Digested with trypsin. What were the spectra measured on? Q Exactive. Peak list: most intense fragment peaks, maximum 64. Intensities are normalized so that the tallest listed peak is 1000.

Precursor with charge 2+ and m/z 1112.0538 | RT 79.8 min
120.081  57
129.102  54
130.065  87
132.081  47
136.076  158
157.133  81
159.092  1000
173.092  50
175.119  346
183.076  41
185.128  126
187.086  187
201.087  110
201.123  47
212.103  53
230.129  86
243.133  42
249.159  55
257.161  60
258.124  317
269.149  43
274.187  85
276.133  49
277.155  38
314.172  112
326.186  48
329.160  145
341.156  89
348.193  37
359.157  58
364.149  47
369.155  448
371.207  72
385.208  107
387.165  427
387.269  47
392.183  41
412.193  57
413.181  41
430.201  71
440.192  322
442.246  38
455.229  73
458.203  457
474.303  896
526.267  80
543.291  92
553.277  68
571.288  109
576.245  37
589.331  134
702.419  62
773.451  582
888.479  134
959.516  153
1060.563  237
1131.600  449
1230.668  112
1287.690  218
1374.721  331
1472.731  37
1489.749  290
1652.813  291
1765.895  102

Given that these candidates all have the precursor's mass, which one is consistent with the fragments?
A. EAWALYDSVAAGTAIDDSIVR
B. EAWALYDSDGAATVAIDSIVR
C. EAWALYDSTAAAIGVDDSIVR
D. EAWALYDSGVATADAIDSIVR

D.

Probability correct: 0.99
Explained peaks:
136.076	Imm-Y
157.133	internal AL-CO
159.092	Imm-W
173.092	a2
175.119	y1
183.076	b2-H2O
185.128	internal AL
201.087	b2
201.123	internal SI
230.129	internal AW-CO
249.159	internal LY-CO
257.161	y2-NH3
258.124	internal AW
274.187	y2
277.155	internal LY
329.160	internal AWA
348.193	internal ALY
359.157	internal DSGV
369.155	b3-H2O
371.207	internal WAL
387.165	b3
387.269	y3
392.183	internal LYD
440.192	b4-H2O
442.246	internal AWAL
458.203	b4
474.303	y4
543.291	a5
553.277	b5-H2O
571.288	b5
589.331	y5
702.419	y6
773.451	y7
888.479	y8
959.516	y9
1060.563	y10
1131.600	y11
1230.668	y12
1287.690	y13
1374.721	y14
1472.731	y15-NH3
1489.749	y15
1652.813	y16
1765.895	y17